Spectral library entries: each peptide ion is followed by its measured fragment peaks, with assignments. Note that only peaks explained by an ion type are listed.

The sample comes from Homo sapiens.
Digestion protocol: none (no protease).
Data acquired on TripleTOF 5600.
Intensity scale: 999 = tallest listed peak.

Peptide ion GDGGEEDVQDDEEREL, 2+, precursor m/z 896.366
[
picco 400.219: 120 [y3-17]
picco 417.257: 161 [y3]
picco 546.280: 257 [y4]
picco 642.225: 224 [b7-18]
picco 675.336: 181 [y5]
picco 741.284: 140 [b8-18]
picco 759.282: 141 [b8]
picco 790.367: 286 [y6]
picco 869.353: 98 [b9-18]
picco 887.378: 396 [precursor-18^2]
picco 905.410: 698 [y7]
picco 1015.446: 312 [y8-18]
picco 1033.459: 999 [y8]
picco 1132.529: 325 [y9]
picco 1230.514: 112 [y10-17]
picco 1247.547: 282 [y10]
picco 1357.461: 102 [b13-18]
picco 1358.603: 293 [y11-18]
picco 1376.603: 413 [y11]
]
Confidence: 0.99